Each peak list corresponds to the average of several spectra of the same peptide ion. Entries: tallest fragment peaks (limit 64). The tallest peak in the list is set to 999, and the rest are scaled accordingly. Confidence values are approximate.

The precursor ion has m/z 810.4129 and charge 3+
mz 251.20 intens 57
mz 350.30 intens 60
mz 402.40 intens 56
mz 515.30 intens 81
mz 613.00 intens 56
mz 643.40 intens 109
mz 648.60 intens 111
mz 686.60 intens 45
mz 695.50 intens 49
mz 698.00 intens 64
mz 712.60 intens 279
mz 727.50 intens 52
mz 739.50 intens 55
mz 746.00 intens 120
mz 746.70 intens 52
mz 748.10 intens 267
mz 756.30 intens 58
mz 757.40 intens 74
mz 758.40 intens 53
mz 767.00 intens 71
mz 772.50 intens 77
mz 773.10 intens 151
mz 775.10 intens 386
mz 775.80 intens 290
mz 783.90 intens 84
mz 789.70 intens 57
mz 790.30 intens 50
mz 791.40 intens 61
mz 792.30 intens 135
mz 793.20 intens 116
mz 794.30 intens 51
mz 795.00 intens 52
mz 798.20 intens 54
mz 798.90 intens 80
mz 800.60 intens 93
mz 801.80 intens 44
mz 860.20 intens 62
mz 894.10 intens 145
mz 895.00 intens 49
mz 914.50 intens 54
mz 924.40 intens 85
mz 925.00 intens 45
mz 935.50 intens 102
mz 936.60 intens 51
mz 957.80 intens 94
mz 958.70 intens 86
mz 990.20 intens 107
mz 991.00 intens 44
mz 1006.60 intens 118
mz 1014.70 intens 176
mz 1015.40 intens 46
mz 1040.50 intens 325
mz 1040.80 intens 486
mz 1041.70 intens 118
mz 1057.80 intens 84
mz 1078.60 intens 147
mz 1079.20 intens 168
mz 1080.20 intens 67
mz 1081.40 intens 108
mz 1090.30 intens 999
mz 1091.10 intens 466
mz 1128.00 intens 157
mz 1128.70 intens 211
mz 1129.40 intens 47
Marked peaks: y3 +QVR 402.40; y4 +L 515.30; y5 +Q 643.40; y7 +EY 935.50; y8 +A 1006.60; y12^2 746.00; y14^2 +LD 860.20; y15^2 +E 924.40; y16^2 +M 990.20; y17^2 +T 1040.80; y18^2 +V 1090.30; y19^3 +H 773.10; b2 +IH 251.20; b3 +V 350.30; b10^2 613.00; b11^2 +A 648.60; b12^2 +Q 712.60; b13^2 +A 748.10; b15^2 +EY 894.10; b16^2 +Q 957.80; b17^2 +L 1014.70; b19^2 +QV 1128.00; b18^2 or b9-17 1078.60; y7 13C 936.60
Candidate peptides: {"IHVTMELDREAQAEYQLQVR": "99%"}
Modifications: none | Calculated mass: 2428.2169 Da | Stretches of unproven order: L7-D8, R9-E10, E14-Y15, Q18-V19

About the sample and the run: Species of origin: Rattus norvegicus. The technique used to fragment the peptides was CID. Fragment m/z values are accurate only to about 0.5.